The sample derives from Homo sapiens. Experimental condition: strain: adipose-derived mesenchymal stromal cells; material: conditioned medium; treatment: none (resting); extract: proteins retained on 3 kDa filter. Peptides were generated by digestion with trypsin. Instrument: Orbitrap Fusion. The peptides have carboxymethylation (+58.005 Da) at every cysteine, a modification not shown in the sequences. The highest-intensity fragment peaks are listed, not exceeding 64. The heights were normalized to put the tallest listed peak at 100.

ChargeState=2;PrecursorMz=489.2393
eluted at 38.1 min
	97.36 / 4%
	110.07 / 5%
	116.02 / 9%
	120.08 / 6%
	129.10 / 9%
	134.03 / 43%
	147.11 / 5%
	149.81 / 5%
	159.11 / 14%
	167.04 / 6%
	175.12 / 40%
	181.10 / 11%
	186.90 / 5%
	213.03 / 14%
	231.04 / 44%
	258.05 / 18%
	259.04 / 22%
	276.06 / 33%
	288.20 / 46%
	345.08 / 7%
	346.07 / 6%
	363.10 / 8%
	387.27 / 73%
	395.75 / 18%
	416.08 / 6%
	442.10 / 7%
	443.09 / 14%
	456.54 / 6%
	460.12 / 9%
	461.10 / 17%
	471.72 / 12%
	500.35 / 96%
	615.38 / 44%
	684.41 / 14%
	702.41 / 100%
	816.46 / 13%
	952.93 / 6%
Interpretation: CNSDLVIR
ID confidence: secure
Modified residues: only the fixed ones | Elemental formula: C39H68N12O15S | Precursor error: -0.7 ppm | Cleavages seen: 7 of 7 | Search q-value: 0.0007 | Precursor neutral mass: 976.464 Da | Cleavage: one end was not made by the enzyme | Stretches of unproven order: none
Ions assigned:
mz,ion
175.12,y1+
288.20,y2+
387.27,y3+
500.35,y4+
615.38,y5+
702.41,y6+
816.46,y7+
276.06,b2+
363.10,b3+
684.41,y6-H2O+
258.05,b2-H2O+
259.04,b2-NH3+
345.08,b3-H2O+
346.07,b3-NH3+
460.12,b4-H2O+
461.10,b4-NH3+
134.03,a1+